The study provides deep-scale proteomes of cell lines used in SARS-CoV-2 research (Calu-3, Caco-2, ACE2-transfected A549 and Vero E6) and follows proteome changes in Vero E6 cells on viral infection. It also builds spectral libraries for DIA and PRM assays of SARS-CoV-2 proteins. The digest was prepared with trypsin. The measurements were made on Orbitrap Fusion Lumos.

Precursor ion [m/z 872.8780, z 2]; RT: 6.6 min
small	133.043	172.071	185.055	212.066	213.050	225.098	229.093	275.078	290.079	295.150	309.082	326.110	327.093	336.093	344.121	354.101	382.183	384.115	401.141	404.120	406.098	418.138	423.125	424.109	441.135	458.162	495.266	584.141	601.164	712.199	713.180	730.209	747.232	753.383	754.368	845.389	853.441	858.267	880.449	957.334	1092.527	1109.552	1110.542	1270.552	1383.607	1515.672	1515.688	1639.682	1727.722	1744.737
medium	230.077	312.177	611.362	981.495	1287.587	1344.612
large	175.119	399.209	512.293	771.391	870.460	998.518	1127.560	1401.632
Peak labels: [(175.119, "y1"), (312.177, "y2"), (399.209, "y3"), (512.293, "y4"), (611.362, "y5"), (771.391, "y6"), (870.460, "y7"), (998.518, "y8"), (1127.560, "y9"), (1287.587, "y10"), (1344.612, "y11"), (1401.632, "y12"), (1515.672, "y13"), (230.077, "b2"), (344.121, "b3"), (401.141, "b4"), (458.162, "b5"), (747.232, "b7"), (295.150, "y2-NH3"), (382.183, "y3-NH3"), (495.266, "y4-NH3"), (753.383, "y6-H2O"), (754.368, "y6-NH3"), (853.441, "y7-NH3"), (981.495, "y8-NH3"), (1109.552, "y9-H2O"), (1110.542, "y9-NH3"), (212.066, "b2-H2O"), (213.050, "b2-NH3"), (326.110, "b3-H2O"), (327.093, "b3-NH3"), (384.115, "b4-NH3"), (441.135, "b5-NH3"), (601.164, "b6-NH3"), (730.209, "b7-NH3"), (858.267, "b8-NH3"), (957.334, "b9-NH3"), (1744.737, "prec"), (172.071, "internal NG"), (225.098, "internal SH"), (229.093, "internal NN"), (275.078, "internal GGC(cam)"), (290.079, "internal C(cam)E"), (404.120, "internal GGC(cam)E"), (418.138, "internal C(cam)EQ"), (133.043, "C(cam) immonium")]
Peptide: DNNGGC(cam)EQVC(cam)VLSHR
P(correct): 99%
Calculated monoisotopic mass: 1743.7417 Da; Mass error: -0.1 ppm; Matched intensity: 90%; Neutral mass: 1743.741 Da